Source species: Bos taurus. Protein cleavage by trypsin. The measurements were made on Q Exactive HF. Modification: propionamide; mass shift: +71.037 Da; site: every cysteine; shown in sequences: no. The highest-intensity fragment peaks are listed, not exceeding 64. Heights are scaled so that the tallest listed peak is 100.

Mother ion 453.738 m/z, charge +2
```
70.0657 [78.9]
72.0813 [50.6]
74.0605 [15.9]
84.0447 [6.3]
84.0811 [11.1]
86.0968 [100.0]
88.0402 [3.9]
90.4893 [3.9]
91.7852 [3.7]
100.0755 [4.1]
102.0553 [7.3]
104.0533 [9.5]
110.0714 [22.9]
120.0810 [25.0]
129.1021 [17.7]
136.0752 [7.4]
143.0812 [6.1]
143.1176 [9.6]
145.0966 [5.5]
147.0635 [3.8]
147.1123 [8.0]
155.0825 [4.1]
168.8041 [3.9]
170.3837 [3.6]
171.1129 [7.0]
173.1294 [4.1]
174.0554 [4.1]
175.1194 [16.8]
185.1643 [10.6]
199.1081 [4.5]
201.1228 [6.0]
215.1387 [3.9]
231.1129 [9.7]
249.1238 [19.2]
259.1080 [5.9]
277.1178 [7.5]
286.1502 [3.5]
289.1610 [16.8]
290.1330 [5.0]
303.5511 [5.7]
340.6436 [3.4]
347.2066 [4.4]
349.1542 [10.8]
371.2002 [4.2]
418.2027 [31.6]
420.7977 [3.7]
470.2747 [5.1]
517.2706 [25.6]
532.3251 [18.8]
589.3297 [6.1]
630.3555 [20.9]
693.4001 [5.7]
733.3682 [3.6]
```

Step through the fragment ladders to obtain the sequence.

Precursor m/z 453.738 at 2+ works out to 905.461 Da neutral mass.

y series read C-terminus first; origin at water plus a proton (19.018):
y1 175.1194: +156.1016 = R
y2 289.1610: +114.0416 = N
y3 418.2027: +129.0417 = E
y4 517.2706: +99.0679 = V
y5 630.3555: +113.0849 = L/I
From the end of the y ladder to the whole peptide (MH+): 276.11 = a gap that could be E + F

These singly charged ions give only part of the sequence: <gap 276.11>LVENR. Leu and Ile weigh the same, so both are written L.

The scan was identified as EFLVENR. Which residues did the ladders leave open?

- EF: calculated 276.111, observed 276.11
The whole peptide comes to 905.461 Da, against 905.461 measured.

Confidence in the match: 98%
What each peak is:
86.0968: imm. L/I
72.0813: imm. V
418.2027: y3
517.2706: y4
120.0810: imm. F
630.3555: y5
249.1238: a2
289.1610: y2
175.1194: y1
277.1178: b2
102.0553: a1
84.0447: imm. E-H2O
259.1080: b2-H2O